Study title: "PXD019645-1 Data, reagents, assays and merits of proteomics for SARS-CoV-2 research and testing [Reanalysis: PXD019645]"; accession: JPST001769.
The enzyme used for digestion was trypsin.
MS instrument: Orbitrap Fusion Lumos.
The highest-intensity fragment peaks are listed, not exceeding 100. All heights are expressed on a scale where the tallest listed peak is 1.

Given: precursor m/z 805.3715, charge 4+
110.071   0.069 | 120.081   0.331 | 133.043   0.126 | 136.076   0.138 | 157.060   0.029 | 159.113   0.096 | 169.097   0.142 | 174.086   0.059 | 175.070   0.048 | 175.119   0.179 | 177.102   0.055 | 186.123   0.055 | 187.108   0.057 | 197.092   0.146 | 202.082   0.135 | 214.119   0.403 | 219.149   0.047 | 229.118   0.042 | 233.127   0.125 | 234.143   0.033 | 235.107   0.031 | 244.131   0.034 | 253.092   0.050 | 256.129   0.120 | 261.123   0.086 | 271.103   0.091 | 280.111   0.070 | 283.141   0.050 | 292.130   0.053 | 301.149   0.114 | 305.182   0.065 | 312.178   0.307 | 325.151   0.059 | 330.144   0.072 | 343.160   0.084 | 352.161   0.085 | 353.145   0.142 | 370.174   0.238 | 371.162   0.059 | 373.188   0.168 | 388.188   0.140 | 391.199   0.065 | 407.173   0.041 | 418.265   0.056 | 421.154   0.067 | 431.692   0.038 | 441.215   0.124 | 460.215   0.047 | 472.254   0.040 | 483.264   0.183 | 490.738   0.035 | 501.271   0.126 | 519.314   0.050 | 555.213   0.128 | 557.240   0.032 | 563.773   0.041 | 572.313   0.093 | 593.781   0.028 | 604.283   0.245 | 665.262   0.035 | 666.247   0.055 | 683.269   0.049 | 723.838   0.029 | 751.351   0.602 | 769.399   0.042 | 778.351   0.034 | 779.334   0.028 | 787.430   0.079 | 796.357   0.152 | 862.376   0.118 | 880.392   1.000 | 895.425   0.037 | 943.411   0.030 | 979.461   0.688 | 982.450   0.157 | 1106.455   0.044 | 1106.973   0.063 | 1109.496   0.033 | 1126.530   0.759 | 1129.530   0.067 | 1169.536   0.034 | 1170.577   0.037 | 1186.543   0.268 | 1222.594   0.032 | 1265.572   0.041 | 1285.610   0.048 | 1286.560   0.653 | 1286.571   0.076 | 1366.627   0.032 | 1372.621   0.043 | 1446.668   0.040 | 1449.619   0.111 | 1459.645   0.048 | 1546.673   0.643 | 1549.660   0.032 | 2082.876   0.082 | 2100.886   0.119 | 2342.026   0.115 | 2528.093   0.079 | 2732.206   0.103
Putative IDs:
#1 VNSSVGFSVLQHTSNDPYC(+57.02)FVEFYEHR | secure
Mods: carbamidomethylation on C19
Calculated mass: 3217.4563 Da
Matched intensity: 70%
Cleavages seen: 16 of 26
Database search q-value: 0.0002
Stretches of unproven order: V1-N2, S4-V5, G6-V9, L10-Q11, H12-D16
Fragment matches: [(110.071, "imm(H)"), (120.081, "imm(F)"), (133.043, "imm(C(cam))"), (136.076, "imm(Y)"), (157.060, "SS-18 internal"), (159.113, "SV-28 internal"), (169.097, "SV-18 internal"), (174.086, "NS-28 internal"), (175.070, "SS internal"), (175.119, "y1"), (186.123, "a2"), (187.108, "SV internal"), (197.092, "b2-17"), (202.082, "NS internal"), (214.119, "b2"), (229.118, "VE internal"), (233.127, "PY-28 internal"), (235.107, "FS internal"), (244.131, "SVG internal"), (261.123, "PY internal"), (283.141, "b3-18"), (292.130, "GFS internal"), (301.149, "b3"), (312.178, "y2"), (370.174, "b4-18"), (391.199, "SVGF internal"), (407.173, "C(+57.02)FV internal"), (421.154, "PYC(+57.02) internal"), (431.692, "y6-18^2"), (441.215, "y3"), (563.773, "y8^2"), (604.283, "y4"), (751.351, "y5"), (862.376, "y6-18"), (880.392, "y6"), (979.461, "y7"), (1106.455, "y17-17^2"), (1109.496, "y8-17"), (1126.530, "y8"), (1286.560, "y9"), (1366.627, "y22^2"), (1449.619, "y10"), (1459.645, "y24^2"), (1546.673, "y11"), (2082.876, "y16-18"), (2100.886, "y16"), (2342.026, "y18"), (2732.206, "y22")]